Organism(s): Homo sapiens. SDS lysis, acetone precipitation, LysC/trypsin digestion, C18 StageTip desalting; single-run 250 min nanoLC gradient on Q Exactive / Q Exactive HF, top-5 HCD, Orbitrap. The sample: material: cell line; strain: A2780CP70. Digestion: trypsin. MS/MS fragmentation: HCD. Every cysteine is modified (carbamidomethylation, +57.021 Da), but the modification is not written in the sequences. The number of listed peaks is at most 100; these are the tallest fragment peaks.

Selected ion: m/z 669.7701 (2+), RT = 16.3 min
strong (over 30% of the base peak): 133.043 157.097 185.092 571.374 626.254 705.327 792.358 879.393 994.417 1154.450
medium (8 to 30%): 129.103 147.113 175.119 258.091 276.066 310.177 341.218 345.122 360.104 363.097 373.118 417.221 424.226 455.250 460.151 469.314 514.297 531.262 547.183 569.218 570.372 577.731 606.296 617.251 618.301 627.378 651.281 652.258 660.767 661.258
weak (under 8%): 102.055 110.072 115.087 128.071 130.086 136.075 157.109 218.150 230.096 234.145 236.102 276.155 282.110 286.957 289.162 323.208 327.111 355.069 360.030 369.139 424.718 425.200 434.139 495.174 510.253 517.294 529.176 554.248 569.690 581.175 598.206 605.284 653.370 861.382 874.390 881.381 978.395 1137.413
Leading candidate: SPCDSSSSNGANR
Reliability: 99%
Alternative assignments: none
Theoretical neutral mass: 1337.5266 Da
Share of listed intensity explained: 72%
Organism: Homo sapiens
Neutral mass: 1337.526 Da
Order not fixed by the main ion series: G10-A11
Ions assigned:
175.119	y1
289.162	y2
417.221	y4
531.262	y5
618.301	y6
705.327	y7
792.358	y8
879.393	y9
994.417	y10
1154.450	y11
577.731	y11 2+
626.254	y12 2+
185.092	b2
345.122	b3
460.151	b4
547.183	b5
157.109	y1-H2O
861.382	y9-H2O
1137.413	y11-NH3
569.218	y11-NH3 2+
617.251	y12-H2O 2+
327.111	b3-H2O
529.176	b5-H2O
157.097	a2
660.767	precursor-H2O 2+
661.258	precursor-NH3 2+
230.096	PC-CO internal
258.091	PC internal
276.066	CD internal
363.097	CDS internal
373.118	PCD internal
133.043	imm C(cam)